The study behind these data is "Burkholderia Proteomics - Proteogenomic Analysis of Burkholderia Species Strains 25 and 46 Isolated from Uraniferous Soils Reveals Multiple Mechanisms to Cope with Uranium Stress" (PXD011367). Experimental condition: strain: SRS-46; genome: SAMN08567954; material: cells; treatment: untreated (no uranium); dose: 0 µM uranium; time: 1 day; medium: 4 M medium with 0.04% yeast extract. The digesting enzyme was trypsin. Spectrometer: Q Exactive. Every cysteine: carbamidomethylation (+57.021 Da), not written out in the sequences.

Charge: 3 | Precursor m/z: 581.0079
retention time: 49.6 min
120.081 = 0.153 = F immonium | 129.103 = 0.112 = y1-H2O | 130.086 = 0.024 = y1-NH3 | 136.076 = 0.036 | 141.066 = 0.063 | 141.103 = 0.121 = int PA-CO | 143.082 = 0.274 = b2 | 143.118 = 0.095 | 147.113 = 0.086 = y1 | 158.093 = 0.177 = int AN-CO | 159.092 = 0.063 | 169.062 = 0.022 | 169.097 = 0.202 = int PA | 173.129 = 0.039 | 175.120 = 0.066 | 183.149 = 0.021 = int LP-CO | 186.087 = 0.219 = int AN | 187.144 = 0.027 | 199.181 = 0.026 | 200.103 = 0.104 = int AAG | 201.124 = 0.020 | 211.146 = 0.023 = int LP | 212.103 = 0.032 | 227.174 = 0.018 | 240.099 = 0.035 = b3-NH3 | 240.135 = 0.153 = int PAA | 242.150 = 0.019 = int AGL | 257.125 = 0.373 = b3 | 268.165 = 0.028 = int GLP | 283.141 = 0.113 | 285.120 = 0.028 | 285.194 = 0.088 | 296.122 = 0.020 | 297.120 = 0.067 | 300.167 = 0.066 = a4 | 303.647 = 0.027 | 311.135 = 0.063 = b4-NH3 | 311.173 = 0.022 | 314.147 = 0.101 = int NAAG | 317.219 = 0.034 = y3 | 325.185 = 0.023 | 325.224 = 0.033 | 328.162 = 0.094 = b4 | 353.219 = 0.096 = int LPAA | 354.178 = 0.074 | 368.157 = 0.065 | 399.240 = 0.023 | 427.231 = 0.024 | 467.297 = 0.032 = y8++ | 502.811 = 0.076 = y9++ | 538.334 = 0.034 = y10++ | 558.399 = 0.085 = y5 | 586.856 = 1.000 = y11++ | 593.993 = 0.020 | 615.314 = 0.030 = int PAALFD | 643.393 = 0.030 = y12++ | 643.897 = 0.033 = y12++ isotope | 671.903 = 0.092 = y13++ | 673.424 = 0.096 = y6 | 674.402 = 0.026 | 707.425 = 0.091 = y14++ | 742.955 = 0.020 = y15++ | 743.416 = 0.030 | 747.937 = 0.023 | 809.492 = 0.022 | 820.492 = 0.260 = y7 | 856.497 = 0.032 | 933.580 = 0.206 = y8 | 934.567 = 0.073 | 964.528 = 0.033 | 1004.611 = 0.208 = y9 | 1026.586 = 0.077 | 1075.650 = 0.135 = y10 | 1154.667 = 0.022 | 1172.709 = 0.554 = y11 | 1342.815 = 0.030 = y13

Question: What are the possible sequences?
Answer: AANAAGLPAALFDKLGLK
Estimated confidence: confident
Alternative assignments: nothing close

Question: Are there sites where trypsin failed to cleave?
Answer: 1 in total, after K14.

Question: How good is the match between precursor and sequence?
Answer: The calculated m/z equals 581.0051; accordingly, the error equals +4.9 ppm.